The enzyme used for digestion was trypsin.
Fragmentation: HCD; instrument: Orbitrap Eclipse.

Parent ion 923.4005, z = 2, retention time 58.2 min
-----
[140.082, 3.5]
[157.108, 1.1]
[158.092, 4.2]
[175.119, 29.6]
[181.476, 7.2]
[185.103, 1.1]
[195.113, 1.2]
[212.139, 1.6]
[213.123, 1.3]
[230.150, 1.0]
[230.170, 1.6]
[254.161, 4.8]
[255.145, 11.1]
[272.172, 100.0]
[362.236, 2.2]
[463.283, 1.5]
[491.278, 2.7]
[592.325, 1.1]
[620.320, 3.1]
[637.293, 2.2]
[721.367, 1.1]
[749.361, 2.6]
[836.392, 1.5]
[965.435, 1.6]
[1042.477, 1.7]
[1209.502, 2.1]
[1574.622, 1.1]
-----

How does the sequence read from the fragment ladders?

The 2+ precursor ion, m/z 923.4005, has neutral mass 1844.786 Da.

y series, read from the C-terminus, starting from water plus a proton (19.018):
y1 175.119: +156.101 = R
y2 272.172: +97.053 = P
y ion 637.293: +365.121 = a stretch that the mass alone does not identify
The last y ion falls 1208.50 short of MH+, which corresponds to a stretch that the mass alone does not identify

b ladder (N-terminus first), start = proton (1.007):
b1 362.236: +361.229 = G with the terminal +304.21
b2 491.278: +129.042 = E
b3 620.320: +129.042 = E
b4 749.361: +129.041 = E
b5 836.392: +87.031 = S
b6 965.435: +129.043 = E
b8 1209.502: +244.067 = a gap that could be D + E
b ion 1574.622: +365.120 = a stretch that the mass alone does not identify
Remaining mass between the last b ion and MH+ - H2O: 253.16 = a gap that could be P + R

These steps get as far as (+304.21)-GEEESE[gap 244.067][gap 365.120]PR, leaving the gaps open.

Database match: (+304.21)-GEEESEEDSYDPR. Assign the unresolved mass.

The gap of 244.067 is ED, calculated 244.070.
The gap of 365.120 is SYD, calculated 365.122.
Whole peptide: calculated 1844.787 Da, measured 1844.786.

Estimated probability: 99%
Peak identities: y(2) = 272.172, y(1) = 175.119, y(2)-NH3 = 255.145, y(2)-H2O = 254.161, y(1)-NH3 = 158.092, b(3) = 620.320, b(2) = 491.278, b(4) = 749.361, b(1) = 362.236, y(5) = 637.293, b(8) = 1209.502, b(6) = 965.435, b(5) = 836.392, a(2) = 463.283, y(1)-H2O = 157.108, a(3) = 592.325, b(11) = 1574.622, a(4) = 721.367